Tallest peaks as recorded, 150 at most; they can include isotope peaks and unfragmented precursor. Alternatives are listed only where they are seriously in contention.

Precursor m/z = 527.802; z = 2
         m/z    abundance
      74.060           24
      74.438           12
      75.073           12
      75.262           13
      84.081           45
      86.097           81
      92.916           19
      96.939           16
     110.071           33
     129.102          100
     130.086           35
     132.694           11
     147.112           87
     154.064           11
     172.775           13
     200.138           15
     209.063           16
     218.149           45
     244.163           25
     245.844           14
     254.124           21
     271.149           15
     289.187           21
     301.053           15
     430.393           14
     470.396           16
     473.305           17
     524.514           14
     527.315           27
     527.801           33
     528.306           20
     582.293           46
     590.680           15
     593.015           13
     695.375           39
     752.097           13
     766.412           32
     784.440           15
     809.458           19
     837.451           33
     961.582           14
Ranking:
* NRPVDLAAAK (0.99)
PTMs: none
Formula: C45H79N15O14
Monoisotopic mass: 1053.5931 Da
Explained intensity: 67%
Backbone bonds with an ion: 6 of 9
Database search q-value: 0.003
From protein: Bifunctional purine biosynthesis protein PurH (purH, A0A0K2GBZ2)
Location: 313-322
Protein's organism: Nitrospira moscoviensis
Termini: one end was not made by the enzyme
Annotated peaks: 84.081 Imm-K-NH3 | 86.097 Imm-L/I | 129.102 y1-H2O | 130.086 y1-NH3 | 147.112 y1 | 200.138 y2-H2O | 218.149 y2 | 254.124 b2-NH3 | 271.149 b2 | 289.187 y3 | 473.305 y5 | 527.801 prec 2+ | 528.306 prec 2+ iso1 | 582.293 b5 | 695.375 b6 | 766.412 b7 | 784.440 y8 | 809.458 a8 | 837.451 b8

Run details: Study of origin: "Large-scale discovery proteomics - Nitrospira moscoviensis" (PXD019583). The analysed material came from Nitrospira moscoviensis. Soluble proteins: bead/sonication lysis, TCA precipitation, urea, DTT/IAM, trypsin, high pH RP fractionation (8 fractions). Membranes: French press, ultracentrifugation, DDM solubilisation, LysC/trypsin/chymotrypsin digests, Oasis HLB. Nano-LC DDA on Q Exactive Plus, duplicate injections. Sample conditions: run type: fraction series; strain: M-1; genome: NZ_CP011801.1; material: cells; medium: NOB mineral salts medium with nitrite; setting: membrane bioreactor, steady state; extract: soluble protein fraction, high pH reversed-phase fractionated; fraction: high pH fraction 2. Proteolytic enzyme: trypsin.